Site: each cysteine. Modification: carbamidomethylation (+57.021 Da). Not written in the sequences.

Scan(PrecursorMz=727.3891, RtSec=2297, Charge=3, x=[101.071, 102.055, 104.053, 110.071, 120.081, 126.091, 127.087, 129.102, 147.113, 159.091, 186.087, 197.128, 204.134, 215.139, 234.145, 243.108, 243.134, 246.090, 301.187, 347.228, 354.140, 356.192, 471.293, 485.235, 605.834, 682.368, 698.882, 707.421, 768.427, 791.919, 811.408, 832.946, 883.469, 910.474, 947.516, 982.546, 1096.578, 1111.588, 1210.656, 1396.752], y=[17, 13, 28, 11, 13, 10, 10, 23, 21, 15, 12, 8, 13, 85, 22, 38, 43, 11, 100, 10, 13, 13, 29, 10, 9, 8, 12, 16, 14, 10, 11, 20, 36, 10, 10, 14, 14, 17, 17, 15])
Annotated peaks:
m/z 147.113: y1
m/z 204.134: y2
m/z 301.187: y3
m/z 471.293: y4
m/z 707.421: y6
m/z 982.546: y8
m/z 1111.588: y9
m/z 1210.656: y10
m/z 605.834: y10²⁺
m/z 1396.752: y12
m/z 698.882: y12²⁺
m/z 791.919: y13²⁺
m/z 243.134: b2
m/z 485.235: b5
m/z 129.102: y1-H2O
m/z 215.139: a2
m/z 186.087: GQ internal
m/z 243.108: GGQ internal
m/z 356.192: GGQL internal
m/z 101.071: immonium Q
m/z 102.055: immonium E
m/z 110.071: immonium H
m/z 120.081: immonium F
m/z 126.091: immonium K(ac)-NH3
m/z 159.091: immonium W
Likeliest peptide: LEGGQLWSVVEFQHVK[Acetyl]PGK (prob. 99%)
PTMs: acetylation on K16
Precursor error: +1.3 ppm
Intensity explained: 72%
Bond coverage: 12 of 18
From protein: Elongation factor P (efp, Q9KXQ9)
Residues: 15-33
Order not shown by the fragments: L1-E2, G3-Q5, S8-V9, F12-Q13, H14-V15

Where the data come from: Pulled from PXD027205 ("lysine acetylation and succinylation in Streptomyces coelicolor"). Sampled organism(s): Streptomyces coelicolor. The study maps lysine acetylation and succinylation in Streptomyces coelicolor and tests how deleting the sirtuin-type deacylases CobB1 and CobB2 changes them. Wild type was profiled for the acetylome, and wild type, ∆SccobB1 and ∆SccobB2 were quantified in three biological replicates after antibody enrichment of acetylated or succinylated peptides. Mycelium from TSB with 50 mM glucose was lysed in urea buffer with deacetylase inhibitors, TCA-precipitated and trypsin-digested. Acetyl- or succinyl-lysine peptides were enriched with antibody beads and run by nanoLC-MS/MS, data-dependent top 20, on a Q Exactive Orbitrap. Sample details: strain: M145; material: mycelium cells; medium: TSB with 50 mM glucose; time: log phase, 2 days. Cleaved with trypsin. Note that the data were acquired on Q Exactive HF-X with HCD fragmentation.